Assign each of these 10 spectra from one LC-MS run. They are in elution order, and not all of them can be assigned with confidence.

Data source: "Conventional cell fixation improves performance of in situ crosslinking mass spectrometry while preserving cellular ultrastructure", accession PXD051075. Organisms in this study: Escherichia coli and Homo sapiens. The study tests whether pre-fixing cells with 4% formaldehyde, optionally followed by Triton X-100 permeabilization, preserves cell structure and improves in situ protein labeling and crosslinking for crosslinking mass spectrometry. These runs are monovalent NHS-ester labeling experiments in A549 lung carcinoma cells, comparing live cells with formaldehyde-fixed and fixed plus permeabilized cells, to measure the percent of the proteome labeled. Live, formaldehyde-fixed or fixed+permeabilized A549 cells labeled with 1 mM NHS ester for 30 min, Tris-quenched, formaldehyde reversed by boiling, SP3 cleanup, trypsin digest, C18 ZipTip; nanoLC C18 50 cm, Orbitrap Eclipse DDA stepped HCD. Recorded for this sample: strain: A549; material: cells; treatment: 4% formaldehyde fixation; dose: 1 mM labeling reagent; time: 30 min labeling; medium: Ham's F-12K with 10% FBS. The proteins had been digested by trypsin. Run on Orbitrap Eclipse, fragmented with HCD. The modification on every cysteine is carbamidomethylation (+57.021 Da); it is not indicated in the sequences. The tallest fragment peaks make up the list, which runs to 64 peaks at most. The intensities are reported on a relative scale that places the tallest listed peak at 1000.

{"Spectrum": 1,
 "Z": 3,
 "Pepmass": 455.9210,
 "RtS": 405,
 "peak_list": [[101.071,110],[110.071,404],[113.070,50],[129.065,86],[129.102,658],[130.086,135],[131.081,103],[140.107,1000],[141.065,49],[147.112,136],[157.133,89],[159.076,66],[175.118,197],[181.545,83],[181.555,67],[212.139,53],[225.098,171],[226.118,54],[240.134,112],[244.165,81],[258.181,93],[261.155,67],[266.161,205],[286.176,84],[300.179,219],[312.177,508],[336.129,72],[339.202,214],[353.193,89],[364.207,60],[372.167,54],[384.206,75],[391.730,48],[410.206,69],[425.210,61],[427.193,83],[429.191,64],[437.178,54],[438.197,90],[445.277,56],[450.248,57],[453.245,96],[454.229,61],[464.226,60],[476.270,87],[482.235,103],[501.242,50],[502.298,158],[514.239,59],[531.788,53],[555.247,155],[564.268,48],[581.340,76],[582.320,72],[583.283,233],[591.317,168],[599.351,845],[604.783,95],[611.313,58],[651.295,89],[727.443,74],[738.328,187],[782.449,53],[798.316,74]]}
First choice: K[Propionyl]TESHKPGK[Propionyl]NK
Estimated confidence: 0.85
Alternatives: [Propionyl]-KTESHKPGK[Propionyl]NK (prob. 0.05)
These differ only in where the modification sits.
Precursor error: -0.0 ppm
Intensity explained: 46%
Protein match: Histone H2A type 2-B (H2AC21, Q8IUE6)
Position in protein: 120-130
Neutral mass: 1364.741 Da
Interpreted peaks under the best match:
- 599.351: y(5)
- 129.102: y(1)-H2O
- 110.071: H immonium
- 300.179: y(5)++
- 339.202: int PGK[Propionyl]
- 591.317: y(10)++
- 502.298: y(4)
- 147.112: y(1)
- 130.086: y(1)-NH3
- 482.235: int ESHK
- 131.081: y(2)++
- 453.245: int PGK[Propionyl]N
- 258.181: a(2)
- 157.133: a(1)
- 353.193: int SHK
- 476.270: y(8)++
- 286.176: b(2)
- 384.206: b(6)++
- 727.443: y(6)
- 582.320: y(5)-NH3
- 261.155: y(2)
- 450.248: parent-NH3+++
- 445.277: y(3)
- 531.788: y(9)-H2O++

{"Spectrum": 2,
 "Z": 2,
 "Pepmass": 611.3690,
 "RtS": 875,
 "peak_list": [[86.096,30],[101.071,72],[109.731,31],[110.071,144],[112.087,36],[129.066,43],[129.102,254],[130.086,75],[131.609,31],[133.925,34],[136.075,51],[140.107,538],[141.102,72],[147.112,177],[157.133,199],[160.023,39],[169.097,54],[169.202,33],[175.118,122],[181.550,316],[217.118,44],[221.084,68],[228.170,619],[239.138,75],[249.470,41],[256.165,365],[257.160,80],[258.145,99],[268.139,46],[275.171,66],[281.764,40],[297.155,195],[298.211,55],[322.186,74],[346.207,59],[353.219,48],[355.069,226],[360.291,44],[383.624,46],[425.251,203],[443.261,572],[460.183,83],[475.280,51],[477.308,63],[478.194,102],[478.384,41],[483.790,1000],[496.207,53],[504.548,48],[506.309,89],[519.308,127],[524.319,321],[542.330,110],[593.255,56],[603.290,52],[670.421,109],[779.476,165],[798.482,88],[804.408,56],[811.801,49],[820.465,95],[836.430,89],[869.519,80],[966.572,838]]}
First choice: K[Propionyl]APAQKVPAQK
Estimated confidence: 0.90
Precursor error: -0.5 ppm
Intensity explained: 67%
Protein match: Large ribosomal subunit protein eL14 (RPL14, P50914)
Position in protein: 172-182
Neutral mass: 1220.723 Da
Interpreted peaks:
- 483.790: y(9)++
- 966.572: y(9)
- 228.170: a(2)
- 443.261: y(4)
- 256.165: b(2)
- 524.319: int PAQKV
- 129.102: y(1)-H2O
- 425.251: y(4)-H2O
- 157.133: a(1)
- 297.155: int PAQ
- 147.112: y(1)
- 779.476: b(7)
- 519.308: y(10)++
- 542.330: y(5)
- 670.421: y(6)
- 258.145: y(2)-NH3
- 798.482: y(7)
- 257.160: y(2)-H2O
- 869.519: y(8)
- 130.086: y(1)-NH3
- 239.138: b(2)-NH3
- 141.102: int AP-CO
- 101.071: Q immonium
- 275.171: y(2)
- 346.207: y(3)
- 169.097: int AP
- 475.280: y(9)-NH3++
- 353.219: b(3)

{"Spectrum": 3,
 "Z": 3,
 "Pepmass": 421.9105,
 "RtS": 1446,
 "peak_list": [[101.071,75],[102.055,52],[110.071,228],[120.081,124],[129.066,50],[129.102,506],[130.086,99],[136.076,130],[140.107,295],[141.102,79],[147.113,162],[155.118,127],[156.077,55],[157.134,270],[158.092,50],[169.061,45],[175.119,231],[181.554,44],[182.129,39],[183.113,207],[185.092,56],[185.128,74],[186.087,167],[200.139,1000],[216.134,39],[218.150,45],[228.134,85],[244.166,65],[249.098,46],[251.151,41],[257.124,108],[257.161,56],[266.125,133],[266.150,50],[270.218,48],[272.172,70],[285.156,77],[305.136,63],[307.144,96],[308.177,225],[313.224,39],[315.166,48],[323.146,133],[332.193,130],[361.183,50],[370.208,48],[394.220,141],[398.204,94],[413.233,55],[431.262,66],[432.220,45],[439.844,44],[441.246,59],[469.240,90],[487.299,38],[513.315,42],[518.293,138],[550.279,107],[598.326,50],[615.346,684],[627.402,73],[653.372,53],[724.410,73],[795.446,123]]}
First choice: IAGQVAAANK[Propionyl]KH
Estimated confidence: 0.20
Alternatives: IAGQVAAANKK[Propionyl]H (prob. 0.20)
These differ only in where the modification sits.
Neutral mass: 1262.710 Da
Interpreted peaks under the best match:
- 157.134: a(2)
- 110.071: H immonium
- 795.446: y(7)
- 101.071: Q immonium
- 185.128: b(2)
- 724.410: y(6)
- 156.077: y(1)
- 653.372: y(5)
- 370.208: b(4)

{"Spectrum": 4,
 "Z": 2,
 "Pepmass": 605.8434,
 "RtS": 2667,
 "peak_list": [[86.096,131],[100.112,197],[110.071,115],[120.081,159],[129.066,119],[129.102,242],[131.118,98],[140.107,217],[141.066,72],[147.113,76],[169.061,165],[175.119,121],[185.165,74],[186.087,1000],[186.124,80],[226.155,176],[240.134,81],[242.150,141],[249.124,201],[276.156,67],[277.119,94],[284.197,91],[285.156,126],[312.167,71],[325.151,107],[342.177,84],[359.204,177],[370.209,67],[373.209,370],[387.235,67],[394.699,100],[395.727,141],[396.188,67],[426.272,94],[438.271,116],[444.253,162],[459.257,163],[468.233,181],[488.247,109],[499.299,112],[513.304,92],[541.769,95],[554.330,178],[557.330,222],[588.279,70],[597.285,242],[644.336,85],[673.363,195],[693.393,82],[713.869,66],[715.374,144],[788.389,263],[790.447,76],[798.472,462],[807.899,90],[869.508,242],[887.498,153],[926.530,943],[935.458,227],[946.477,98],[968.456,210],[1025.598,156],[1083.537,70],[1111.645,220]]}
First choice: ANVGAGK[Propionyl]K[Propionyl]PKE
Estimated confidence: 0.90
Precursor error: +0.4 ppm
Intensity explained: 40%
Protein match: Small ribosomal subunit protein eS24 (RPS24, P62847)
Position in protein: 123-133
Neutral mass: 1209.672 Da
Interpreted peaks:
- 186.087: b(2)
- 926.530: y(8)
- 798.472: y(6)
- 373.209: y(3)
- 869.508: y(7)
- 557.330: y(4)
- 169.061: b(2)-NH3
- 1025.598: y(9)
- 285.156: b(3)
- 325.151: b(4)-NH3
- 426.272: int GK[Propionyl]K[Propionyl]
- 513.304: y(9)++
- 342.177: b(4)
- 396.188: b(5)-NH3
- 276.156: y(2)
- 370.209: int GAGK[Propionyl]

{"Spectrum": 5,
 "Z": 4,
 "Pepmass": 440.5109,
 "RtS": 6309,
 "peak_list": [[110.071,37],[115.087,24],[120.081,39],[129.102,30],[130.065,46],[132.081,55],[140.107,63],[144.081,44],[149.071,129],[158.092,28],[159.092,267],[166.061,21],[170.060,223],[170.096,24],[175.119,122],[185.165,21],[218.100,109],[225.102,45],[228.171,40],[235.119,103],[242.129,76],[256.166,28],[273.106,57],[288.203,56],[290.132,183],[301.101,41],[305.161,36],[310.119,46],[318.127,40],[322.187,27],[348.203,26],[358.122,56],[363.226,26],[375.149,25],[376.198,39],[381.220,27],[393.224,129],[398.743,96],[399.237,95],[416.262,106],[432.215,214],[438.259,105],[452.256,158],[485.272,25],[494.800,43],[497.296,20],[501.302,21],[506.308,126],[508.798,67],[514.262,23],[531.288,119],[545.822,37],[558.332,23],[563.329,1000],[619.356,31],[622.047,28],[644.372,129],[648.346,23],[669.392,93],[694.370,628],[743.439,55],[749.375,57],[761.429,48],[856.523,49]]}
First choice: K[Propionyl]AGKLDPHLVLDQLR
Estimated confidence: 0.70
Alternatives: [Propionyl]-KAGKLDPHLVLDQLR (prob. 0.10); KAGK[Propionyl]LDPHLVLDQLR (prob. 0.10)
These differ only in where the modification sits.
Protein match: Myosin-9 (MYH9, P35579)
Position in protein: 679-693
Neutral mass: 1758.014 Da
Interpreted peaks under the best match:
- 452.256: b(8)++
- 644.372: y(5)
- 175.119: y(1)
- 531.288: y(4)
- 416.262: y(3)
- 399.237: y(3)-NH3
- 669.392: b(6)
- 508.798: b(9)++
- 288.203: y(2)
- 743.439: y(6)
- 856.523: y(7)
- 228.171: a(2)
- 110.071: H immonium
- 545.822: y(9)++
- 256.166: b(2)
- 158.092: y(1)-NH3
- 348.203: int PHL
- 514.262: y(4)-NH3
- 558.332: b(10)++
- 497.296: y(8)++

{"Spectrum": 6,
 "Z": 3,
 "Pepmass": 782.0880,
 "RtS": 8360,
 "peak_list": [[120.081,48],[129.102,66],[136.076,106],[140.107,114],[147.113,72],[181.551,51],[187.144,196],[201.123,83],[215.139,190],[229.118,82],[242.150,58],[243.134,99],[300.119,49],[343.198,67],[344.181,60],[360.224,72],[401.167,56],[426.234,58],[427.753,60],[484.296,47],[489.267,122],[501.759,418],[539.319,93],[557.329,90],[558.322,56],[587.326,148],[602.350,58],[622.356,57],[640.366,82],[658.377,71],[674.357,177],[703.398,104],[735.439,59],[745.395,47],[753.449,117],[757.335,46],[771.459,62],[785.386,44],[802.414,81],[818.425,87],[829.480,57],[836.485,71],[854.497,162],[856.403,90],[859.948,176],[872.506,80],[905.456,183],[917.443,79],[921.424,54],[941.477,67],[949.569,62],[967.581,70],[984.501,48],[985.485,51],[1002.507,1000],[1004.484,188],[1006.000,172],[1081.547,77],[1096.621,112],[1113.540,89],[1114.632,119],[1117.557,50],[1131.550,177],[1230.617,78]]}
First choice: TLTGK[Propionyl]TITLEVEPSDTIENVK
Estimated confidence: 0.90
Precursor error: +0.0 ppm
Intensity explained: 68%
Neutral mass: 2343.242 Da
Interpreted peaks:
- 1002.507: y(9)
- 501.759: y(9)++
- 187.144: a(2)
- 215.139: b(2)
- 905.456: y(8)
- 1131.550: y(10)
- 854.497: b(8)-H2O
- 489.267: y(4)
- 1114.632: b(10)
- 753.449: b(7)-H2O
- 1096.621: b(10)-H2O
- 703.398: y(6)
- 243.134: int LE
- 539.319: b(5)-H2O
- 557.329: b(5)
- 1113.540: y(10)-H2O
- 818.425: y(7)
- 201.123: int EV-CO
- 229.118: int EV
- 640.366: b(6)-H2O
- 872.506: b(8)
- 1230.617: y(11)
- 360.224: y(3)
- 147.113: y(1)
- 658.377: b(6)
- 967.581: b(9)-H2O
- 343.198: y(3)-NH3
- 129.102: y(1)-H2O
- 771.459: b(7)
- 427.753: b(8)-H2O++
- 344.181: int TLE
- 602.350: y(5)
- 242.150: int GK[Propionyl]
- 401.167: int PSDT
- 985.485: y(9)-NH3
- 300.119: int PSD
- 984.501: y(9)-H2O
- 484.296: b(9)-H2O++

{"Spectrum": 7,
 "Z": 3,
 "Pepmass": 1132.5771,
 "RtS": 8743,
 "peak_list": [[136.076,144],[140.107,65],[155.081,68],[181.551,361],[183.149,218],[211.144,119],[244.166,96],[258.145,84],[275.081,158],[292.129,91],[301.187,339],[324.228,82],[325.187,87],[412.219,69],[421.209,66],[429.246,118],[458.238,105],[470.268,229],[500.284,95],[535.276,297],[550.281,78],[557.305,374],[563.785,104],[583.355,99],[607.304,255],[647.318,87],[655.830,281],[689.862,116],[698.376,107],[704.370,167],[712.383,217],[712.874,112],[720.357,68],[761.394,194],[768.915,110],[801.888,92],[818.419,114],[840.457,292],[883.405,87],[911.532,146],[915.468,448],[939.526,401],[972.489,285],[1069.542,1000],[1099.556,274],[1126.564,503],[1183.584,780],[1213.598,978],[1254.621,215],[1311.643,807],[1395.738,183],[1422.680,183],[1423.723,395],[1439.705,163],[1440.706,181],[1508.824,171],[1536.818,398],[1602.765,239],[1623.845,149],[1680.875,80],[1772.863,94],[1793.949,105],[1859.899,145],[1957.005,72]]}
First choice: RK[Propionyl]ELEQVCNPIISGLYQGAGGPGPGGFGAQGPK
Estimated confidence: 0.90
Precursor error: +0.1 ppm
Intensity explained: 93%
Protein match: Heat shock 70 kDa protein 1A (HSPA1A, P0DMV8)
Position in protein: 596-628
Neutral mass: 3394.709 Da
Interpreted peaks:
- 1069.542: y(12)
- 1213.598: b(9)
- 1311.643: y(16)
- 1183.584: y(14)
- 1126.564: y(13)
- 915.468: y(10)
- 939.526: b(7)
- 1536.818: b(12)
- 1423.723: b(11)
- 557.305: y(6)
- 301.187: y(3)
- 535.276: y(12)++
- 840.457: b(6)
- 972.489: y(11)
- 655.830: b(10)++
- 1099.556: b(8)
- 607.304: b(9)++
- 1602.765: y(18)
- 470.268: b(3)
- 183.149: int PI-CO
- 1254.621: y(15)
- 761.394: y(8)
- 1395.738: a(11)
- 1422.680: y(17)-NH3
- 1440.706: y(17) isotope
- 1508.824: a(12)
- 704.370: y(7)
- 1439.705: y(17)
- 275.081: int CN
- 1623.845: b(13)
- 911.532: a(7)
- 1859.899: y(21)
- 136.076: Y immonium
- 211.144: int PI
- 429.246: y(4)
- 818.419: y(9)
- 768.915: b(12)++
- 1793.949: b(15)
- 458.238: y(10)++
- 563.785: y(13)++
- 583.355: b(4)
- 244.166: y(2)
- 500.284: y(5)
- 1772.863: y(20)
- 801.888: y(18)++
- 292.129: int YQ
- 325.187: int NPI
- 647.318: b(10)-NH3++
- 258.145: int ISG
- 324.228: int PII
- 1680.875: b(14)
- 550.281: b(8)++
- 1957.005: b(16)
- 412.219: y(4)-NH3
- 720.357: y(17)++
- 155.081: int GP
- 421.209: int SGLY

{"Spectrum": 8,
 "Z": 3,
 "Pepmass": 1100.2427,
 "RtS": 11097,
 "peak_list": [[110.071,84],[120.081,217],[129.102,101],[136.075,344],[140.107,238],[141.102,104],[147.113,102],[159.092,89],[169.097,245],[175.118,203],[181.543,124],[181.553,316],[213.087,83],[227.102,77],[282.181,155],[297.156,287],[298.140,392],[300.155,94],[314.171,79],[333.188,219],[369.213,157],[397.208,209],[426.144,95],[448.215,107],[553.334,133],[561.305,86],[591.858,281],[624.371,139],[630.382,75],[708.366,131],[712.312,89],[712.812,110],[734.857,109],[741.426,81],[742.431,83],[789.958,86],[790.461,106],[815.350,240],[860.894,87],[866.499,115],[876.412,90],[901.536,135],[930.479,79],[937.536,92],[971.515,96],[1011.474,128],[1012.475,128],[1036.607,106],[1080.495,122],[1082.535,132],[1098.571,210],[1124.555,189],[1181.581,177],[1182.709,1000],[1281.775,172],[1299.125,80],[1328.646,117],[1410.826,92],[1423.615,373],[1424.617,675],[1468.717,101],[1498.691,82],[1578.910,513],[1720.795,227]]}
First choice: LNDGHFMPVLGFGTYAPAEVPK[Propionyl]SK[Propionyl]ALEAVK
Estimated confidence: 0.40
Neutral mass: 3297.706 Da
Interpreted peaks:
- 1182.709: y(10)
- 1578.910: y(14)
- 298.140: int PAE
- 136.075: Y immonium
- 591.858: y(10)++
- 169.097: int AP
- 815.350: b(7)
- 120.081: F immonium
- 397.208: int PAEV
- 1124.555: b(10)
- 1181.581: b(11)
- 1281.775: y(11)
- 369.213: int PK[Propionyl]S
- 282.181: int PK[Propionyl]
- 624.371: int PK[Propionyl]SK[Propionyl]A
- 901.536: y(8)
- 553.334: int PK[Propionyl]SK[Propionyl]
- 1012.475: b(9) isotope
- 1011.474: b(9)
- 1328.646: b(12)
- 734.857: b(14)-H2O++
- 790.461: y(14)++ isotope
- 141.102: int AP-CO
- 147.113: y(1)
- 1468.717: b(14)-H2O
- 129.102: y(1)-H2O
- 300.155: int AEV
- 1410.826: y(12)
- 789.958: y(14)++
- 110.071: H immonium
- 741.426: y(13)++
- 314.171: int ALE
- 630.382: y(6)

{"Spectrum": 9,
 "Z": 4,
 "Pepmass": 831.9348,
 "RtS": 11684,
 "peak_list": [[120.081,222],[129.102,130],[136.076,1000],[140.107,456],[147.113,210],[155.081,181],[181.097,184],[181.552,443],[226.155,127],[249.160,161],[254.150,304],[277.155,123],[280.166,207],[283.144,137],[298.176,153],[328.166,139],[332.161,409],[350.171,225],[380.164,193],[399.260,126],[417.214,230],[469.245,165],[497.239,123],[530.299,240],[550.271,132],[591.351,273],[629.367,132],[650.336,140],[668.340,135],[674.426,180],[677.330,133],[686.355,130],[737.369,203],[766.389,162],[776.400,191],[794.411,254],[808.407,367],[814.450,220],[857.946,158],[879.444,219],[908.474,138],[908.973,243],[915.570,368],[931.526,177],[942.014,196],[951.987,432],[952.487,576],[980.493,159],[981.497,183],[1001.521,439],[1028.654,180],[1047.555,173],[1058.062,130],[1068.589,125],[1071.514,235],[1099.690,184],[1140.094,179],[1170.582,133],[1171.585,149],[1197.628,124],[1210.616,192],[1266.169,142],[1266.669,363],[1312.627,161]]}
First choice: VSYFPTVPGVYIVSTK[Propionyl]FADEHVPGSPFTVK
Estimated confidence: 0.85
Precursor error: -0.5 ppm
Intensity explained: 58%
Protein match: Filamin-B (FLNB, O75369)
Position in protein: 2059-2088
Neutral mass: 3323.710 Da
Interpreted peaks:
- 136.076: Y immonium
- 952.487: y(17)++ isotope
- 1001.521: y(18)++
- 951.987: y(17)++
- 332.161: b(3)-H2O
- 1266.669: y(23)++ isotope
- 254.150: int VPG
- 591.351: y(5)
- 794.411: b(7)
- 908.973: y(16)++ isotope
- 530.299: int PGVYI
- 417.214: int PGVY
- 350.171: b(3)
- 120.081: F immonium
- 814.450: y(8)-H2O
- 147.113: y(1)
- 280.166: int PTV-H2O
- 1210.616: b(11)
- 776.400: b(7)-H2O
- 931.526: y(9)
- 1047.555: b(10)
- 469.245: a(4)
- 857.946: y(15)++
- 298.176: int PTV
- 1266.169: y(23)++
- 908.474: y(16)++
- 677.330: b(6)-H2O
- 629.367: int PGVYIV
- 129.102: y(1)-H2O
- 1058.062: y(19)++
- 1068.589: y(10)
- 1197.628: y(11)
- 497.239: b(4)

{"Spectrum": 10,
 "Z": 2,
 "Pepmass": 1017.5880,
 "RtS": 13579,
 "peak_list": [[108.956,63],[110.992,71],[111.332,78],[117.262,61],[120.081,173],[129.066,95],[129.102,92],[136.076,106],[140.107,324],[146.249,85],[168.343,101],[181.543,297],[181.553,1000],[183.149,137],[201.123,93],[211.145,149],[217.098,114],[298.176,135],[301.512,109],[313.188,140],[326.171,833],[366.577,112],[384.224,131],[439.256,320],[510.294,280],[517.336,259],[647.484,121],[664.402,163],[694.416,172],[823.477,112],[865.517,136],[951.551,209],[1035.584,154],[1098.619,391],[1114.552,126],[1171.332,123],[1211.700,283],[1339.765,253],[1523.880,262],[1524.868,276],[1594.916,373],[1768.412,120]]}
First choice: DPIIAK[Propionyl]QLFSSLFSGILK as its M+1 isotope
Estimated confidence: 0.90
Intensity explained: 56%
Protein match: DNA-dependent protein kinase catalytic subunit (PRKDC, P78527)
Position in protein: 2801-2818
Neutral mass: 2033.161 Da (M+1 peak)
Interpreted peaks:
- 326.171: b(3)
- 1098.619: y(10)
- 1594.916: y(14)
- 439.256: b(4)
- 1211.700: y(11)
- 510.294: b(5)
- 1523.880: y(13)
- 517.336: y(5)
- 1339.765: y(12)
- 951.551: y(9)
- 120.081: F immonium
- 694.416: b(6)
- 664.402: y(6)
- 211.145: int PI
- 313.188: int K[Propionyl]Q
- 183.149: int PI-CO
- 298.176: a(3)
- 384.224: int AK[Propionyl]Q
- 201.123: int SL
- 129.102: y(1)-H2O